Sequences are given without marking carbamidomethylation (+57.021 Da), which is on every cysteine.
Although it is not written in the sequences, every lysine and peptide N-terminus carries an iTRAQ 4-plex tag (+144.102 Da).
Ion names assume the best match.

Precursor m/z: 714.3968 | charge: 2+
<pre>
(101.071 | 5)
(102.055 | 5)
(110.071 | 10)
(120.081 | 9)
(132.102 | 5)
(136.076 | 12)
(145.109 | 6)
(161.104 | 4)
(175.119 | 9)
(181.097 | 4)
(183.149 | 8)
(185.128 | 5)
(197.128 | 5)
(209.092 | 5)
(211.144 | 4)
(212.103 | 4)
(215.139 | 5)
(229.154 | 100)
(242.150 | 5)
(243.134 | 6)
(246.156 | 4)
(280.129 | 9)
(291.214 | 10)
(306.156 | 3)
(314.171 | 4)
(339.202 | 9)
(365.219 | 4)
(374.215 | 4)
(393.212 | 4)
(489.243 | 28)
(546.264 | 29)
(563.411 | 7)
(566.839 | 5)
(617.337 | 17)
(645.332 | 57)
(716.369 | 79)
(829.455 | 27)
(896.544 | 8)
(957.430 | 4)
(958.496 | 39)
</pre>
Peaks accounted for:
229.154	y2
716.369	b6
645.332	b5
958.496	b8
546.264	b4
489.243	b3
829.455	b7
617.337	a5
339.202	y3-H2O
145.109	intact tag
243.134	int. LE
102.055	imm. E
101.071	imm. Q
215.139	int. LE-CO
132.102	y1
242.150	int. IQ
185.128	int. AL
374.215	b2
246.156	b1
314.171	int. ALE
211.144	y2-H2O
Possible identities: {"TQDGVALEIQPL": "high, 99%"}
Molecular formula: C60[13C]3H106N15[15N]O21
Calculated monoisotopic mass: 1426.7789 Da
Intensity explained: 78%
Bonds covered: 10 of 11
From protein: Plasma membrane calcium-transporting ATPase 4 (Atp2b4, Q6Q477)
Organism: Mus musculus

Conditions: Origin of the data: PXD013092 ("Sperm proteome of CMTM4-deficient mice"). The biological source of the sample is Mus musculus. Sample conditions: material: sperm; itraq mix: Cmtm4 knockout and wild type. Digestion was done with trypsin. The peptides were measured on Q Exactive.